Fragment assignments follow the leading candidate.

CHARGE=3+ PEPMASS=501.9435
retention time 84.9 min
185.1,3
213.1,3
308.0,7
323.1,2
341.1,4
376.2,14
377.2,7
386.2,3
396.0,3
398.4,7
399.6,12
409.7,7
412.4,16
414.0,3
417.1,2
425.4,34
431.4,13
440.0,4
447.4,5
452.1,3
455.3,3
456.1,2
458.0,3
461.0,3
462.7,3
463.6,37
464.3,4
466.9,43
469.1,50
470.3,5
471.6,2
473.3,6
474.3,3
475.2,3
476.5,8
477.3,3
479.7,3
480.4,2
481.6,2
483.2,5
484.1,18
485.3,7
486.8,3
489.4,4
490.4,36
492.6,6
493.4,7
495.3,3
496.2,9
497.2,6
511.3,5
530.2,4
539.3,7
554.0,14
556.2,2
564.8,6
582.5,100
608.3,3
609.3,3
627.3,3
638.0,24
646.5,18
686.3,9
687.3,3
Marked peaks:
213.1	b2
376.2	y1
412.4	y4 2+
431.4	y9 3+
463.6	y10 3+
469.1	y5 2+
496.2	parent-H2O 3+
511.3	b5
539.3	y2
554.0	y7 2+
582.5	y8 2+
646.5	y9 2+
686.3	y3
687.3	y3 isotope
Proposed peptide: DPQGLGLHFYK(tmt) - 99%
Mods: a TMT 6/10/11-plex tag on K11; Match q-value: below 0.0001; Protein match: Nuclear pore complex protein Nup155 (NUP155, O75694); Location: 941-951; Precursor neutral mass: 1502.809 Da; Residues the ladder does not order: none

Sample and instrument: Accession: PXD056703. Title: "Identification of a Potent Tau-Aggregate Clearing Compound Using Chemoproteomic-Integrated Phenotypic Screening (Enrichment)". Taxon: Homo sapiens. Recorded for this sample: strain: SH-SY5Y; material: cell lysate; extract: streptavidin enrichment of probe-labelled proteins. Peptides were produced with trypsin as the protease. Spectra were recorded on Orbitrap Fusion Lumos using CID fragmentation. Expect fragment mass errors of up to 0.5 m/z.